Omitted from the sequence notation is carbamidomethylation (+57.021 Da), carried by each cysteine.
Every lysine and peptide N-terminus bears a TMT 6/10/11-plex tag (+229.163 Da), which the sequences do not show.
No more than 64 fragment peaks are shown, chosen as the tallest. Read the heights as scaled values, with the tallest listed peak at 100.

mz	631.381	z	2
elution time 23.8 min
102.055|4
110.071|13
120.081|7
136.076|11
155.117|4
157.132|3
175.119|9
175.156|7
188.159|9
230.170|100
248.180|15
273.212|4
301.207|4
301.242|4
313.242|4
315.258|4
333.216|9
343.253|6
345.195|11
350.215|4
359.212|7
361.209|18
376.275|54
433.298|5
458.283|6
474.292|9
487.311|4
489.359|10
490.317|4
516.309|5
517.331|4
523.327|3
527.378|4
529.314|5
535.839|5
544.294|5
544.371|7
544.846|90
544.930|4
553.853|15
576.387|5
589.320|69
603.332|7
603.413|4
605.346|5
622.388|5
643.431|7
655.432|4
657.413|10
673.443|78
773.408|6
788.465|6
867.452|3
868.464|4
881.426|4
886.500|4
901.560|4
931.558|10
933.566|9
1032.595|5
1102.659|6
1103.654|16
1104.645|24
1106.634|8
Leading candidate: MLDPSIK, 0.99
Calculated mass: 1260.7517 Da
Bond coverage: 6 of 6
Protein's organism: Gallus gallus
Measured neutral mass: 1260.747 Da
Residues whose order the peaks leave open: none
What each peak is:
y1: 376.28
y2: 489.36
y3: 576.39
y4: 673.44
y5: 788.47
y6: 901.56
b1: 361.21
b2: 474.29
b3: 589.32
b5: 773.41
b6: 886.50
y4-H2O: 655.43
b6-H2O: 868.46
a1: 333.22
prec-H2O++: 622.39
tag ion: 230.17

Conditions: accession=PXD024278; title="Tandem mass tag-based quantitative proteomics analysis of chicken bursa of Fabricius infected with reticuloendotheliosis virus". Material from Gallus gallus was analysed. Recorded for this sample: strain: specific-pathogen-free chicken; material: bursa of Fabricius; fraction: 5. Protein digestion was performed with trypsin. The instrument was Q Exactive Plus, and the fragmentation method was HCD.